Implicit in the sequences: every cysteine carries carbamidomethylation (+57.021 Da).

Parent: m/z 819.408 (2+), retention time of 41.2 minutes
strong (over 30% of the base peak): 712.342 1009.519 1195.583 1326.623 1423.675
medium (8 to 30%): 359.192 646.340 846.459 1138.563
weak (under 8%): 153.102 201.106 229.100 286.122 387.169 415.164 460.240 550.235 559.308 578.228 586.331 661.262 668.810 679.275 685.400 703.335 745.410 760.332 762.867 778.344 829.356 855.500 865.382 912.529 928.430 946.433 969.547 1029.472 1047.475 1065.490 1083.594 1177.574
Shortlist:
#1 LTPMGEYTVSVTPDK [99%]
Intensity explained: 87%; Bond coverage: 12 of 14; Order not shown by the fragments: P13-K15
Identified fragments:
int PM-CO	201.106
int PM	229.100
int PMG	286.122
y(3)	359.192
int TPMG	387.169
int PMGE	415.164
y(4)	460.240
y(5)	559.308
int PMGEY	578.228
y(6)	646.340
int PMGEYT	679.275
y(13)-H2O++	703.335
y(13)++	712.342
y(7)	745.410
y(14)++	762.867
y(8)	846.459
y(9)	1009.519
y(10)	1138.563
y(11)-H2O	1177.574
y(11)	1195.583
y(12)	1326.623
y(13)	1423.675

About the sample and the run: The proteins were cleaved with trypsin. The peptides were measured on Q Exactive.